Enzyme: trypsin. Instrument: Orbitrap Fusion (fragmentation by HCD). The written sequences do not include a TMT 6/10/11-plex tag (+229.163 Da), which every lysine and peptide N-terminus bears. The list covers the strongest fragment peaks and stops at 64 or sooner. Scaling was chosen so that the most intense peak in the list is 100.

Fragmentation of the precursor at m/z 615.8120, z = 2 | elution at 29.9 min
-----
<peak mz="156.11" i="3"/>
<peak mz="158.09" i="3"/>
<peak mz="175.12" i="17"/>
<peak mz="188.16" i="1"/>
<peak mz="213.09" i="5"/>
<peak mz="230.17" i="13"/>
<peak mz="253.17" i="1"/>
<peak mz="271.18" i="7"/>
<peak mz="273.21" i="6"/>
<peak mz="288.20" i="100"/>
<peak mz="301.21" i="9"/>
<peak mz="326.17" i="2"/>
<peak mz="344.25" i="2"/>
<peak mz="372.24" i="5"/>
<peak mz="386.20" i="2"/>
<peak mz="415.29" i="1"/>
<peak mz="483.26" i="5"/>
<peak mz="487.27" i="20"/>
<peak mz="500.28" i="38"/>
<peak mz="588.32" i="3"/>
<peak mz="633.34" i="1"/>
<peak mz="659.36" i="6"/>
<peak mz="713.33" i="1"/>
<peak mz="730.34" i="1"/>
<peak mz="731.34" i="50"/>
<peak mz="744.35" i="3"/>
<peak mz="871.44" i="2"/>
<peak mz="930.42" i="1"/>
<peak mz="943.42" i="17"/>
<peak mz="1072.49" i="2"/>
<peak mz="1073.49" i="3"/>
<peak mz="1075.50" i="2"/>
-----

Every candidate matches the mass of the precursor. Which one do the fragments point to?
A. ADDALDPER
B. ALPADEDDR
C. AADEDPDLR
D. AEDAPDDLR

Choose C, AADEDPDLR. Matched b and y ions by option: 3 for A, 3 for B, 10 for C and 5 for D.

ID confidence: 0.99
What each peak is:
y1: 175.12
y2: 288.20
y4: 500.28
y6: 744.35
y8: 930.42
b1: 301.21
b2: 372.24
b3: 487.27
b5: 731.34
b7: 943.42
y1-NH3: 158.09
y2-NH3: 271.18
y3-NH3: 386.20
y4-NH3: 483.26
b5-H2O: 713.33
a1: 273.21
a2: 344.25
int(DP): 213.09
int(PDL): 326.17
intact tag: 230.17